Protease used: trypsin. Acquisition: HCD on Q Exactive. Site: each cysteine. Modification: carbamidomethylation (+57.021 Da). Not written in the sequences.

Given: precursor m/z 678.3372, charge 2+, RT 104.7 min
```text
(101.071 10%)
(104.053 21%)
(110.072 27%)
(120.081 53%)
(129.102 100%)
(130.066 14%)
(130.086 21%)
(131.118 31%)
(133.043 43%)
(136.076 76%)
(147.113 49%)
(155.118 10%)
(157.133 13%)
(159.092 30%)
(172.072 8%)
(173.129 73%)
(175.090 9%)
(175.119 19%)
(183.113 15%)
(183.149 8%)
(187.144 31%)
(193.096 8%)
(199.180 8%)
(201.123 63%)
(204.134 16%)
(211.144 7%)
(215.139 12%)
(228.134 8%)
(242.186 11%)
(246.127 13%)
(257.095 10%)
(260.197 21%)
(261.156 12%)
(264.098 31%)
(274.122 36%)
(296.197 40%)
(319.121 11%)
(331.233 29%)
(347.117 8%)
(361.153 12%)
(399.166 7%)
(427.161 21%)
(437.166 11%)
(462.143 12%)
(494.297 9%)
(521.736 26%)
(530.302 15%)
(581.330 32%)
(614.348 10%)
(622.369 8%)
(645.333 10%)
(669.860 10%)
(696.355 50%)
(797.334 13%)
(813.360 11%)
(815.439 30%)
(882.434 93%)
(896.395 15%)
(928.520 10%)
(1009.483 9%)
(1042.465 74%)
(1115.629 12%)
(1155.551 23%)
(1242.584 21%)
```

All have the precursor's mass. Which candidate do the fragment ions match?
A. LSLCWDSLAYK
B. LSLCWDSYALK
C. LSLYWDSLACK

Option B, LSLCWDSYALK. The b and y ion matches total 10 for A, 12 for B and 6 for C.

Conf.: 99%
Peak labels: {"129.102": "y1-H2O", "130.086": "y1-NH3", "133.043": "imm C(cam)", "136.076": "imm Y", "147.113": "y1", "159.092": "imm W", "173.129": "a2", "183.113": "b2-H2O", "201.123": "b2", "242.186": "y2-H2O", "246.127": "LC-CO internal", "260.197": "y2", "274.122": "LC internal", "296.197": "b3-H2O", "319.121": "CW-CO internal", "331.233": "y3", "347.117": "CW internal", "361.153": "SLC internal", "437.166": "DSYA internal", "462.143": "CWD internal", "494.297": "y4", "521.736": "y8^2", "581.330": "y5", "696.355": "y6", "882.434": "y7", "1042.465": "y8", "1155.551": "y9", "1242.584": "y10"}